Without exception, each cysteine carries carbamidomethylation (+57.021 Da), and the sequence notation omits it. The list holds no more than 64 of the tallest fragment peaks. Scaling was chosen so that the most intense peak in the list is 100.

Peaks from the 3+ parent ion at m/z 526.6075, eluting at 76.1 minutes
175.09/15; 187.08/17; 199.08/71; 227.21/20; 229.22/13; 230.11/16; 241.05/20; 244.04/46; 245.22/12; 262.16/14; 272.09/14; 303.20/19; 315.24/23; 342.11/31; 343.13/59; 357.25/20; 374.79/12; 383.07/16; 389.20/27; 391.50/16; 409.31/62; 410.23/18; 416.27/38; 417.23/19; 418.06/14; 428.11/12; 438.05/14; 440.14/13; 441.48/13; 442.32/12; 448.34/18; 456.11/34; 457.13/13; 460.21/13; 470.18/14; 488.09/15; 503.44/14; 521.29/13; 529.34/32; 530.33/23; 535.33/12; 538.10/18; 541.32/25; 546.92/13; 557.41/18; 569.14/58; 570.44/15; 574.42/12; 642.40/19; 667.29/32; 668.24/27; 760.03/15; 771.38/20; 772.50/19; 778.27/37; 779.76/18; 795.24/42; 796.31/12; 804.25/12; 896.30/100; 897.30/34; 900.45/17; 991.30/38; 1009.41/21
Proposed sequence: LLDAGVITQEEFDK (0.99)
PTMs: none
Chemical formula: C70H112N16O25
Calculated monoisotopic mass: 1576.7985 Da
Backbone bonds with an ion: 10 of 13
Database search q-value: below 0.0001
From protein: SPFH domain-containing protein (HMPREF0389_01374, D6GTD6)
Protein positions: 426-439
Protein's organism: Filifactor alocis
Matched peaks: 262.16 = y2, 409.31 = y3, 538.10 = y4, 667.29 = y5, 795.24 = y6, 896.30 = y7, 1009.41 = y8, 227.21 = b2, 342.11 = b3, 470.18 = b5, 569.14 = b6, 456.11 = b9^2, 199.08 = a2, 410.23 = y3 iso1, 796.31 = y6 iso1, 897.30 = y7 iso1

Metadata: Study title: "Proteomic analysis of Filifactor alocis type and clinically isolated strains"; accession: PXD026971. Sampled organism(s): Filifactor alocis. Experimental condition: material: cells; medium: fastidious anaerobe agar; time: 3 days; extract: tryptic digest (PreOmics iST). Digest: trypsin. Instrument used: Orbitrap Fusion. Fragmentation used: HCD. The fragment scans are low resolution (about ±0.5 m/z).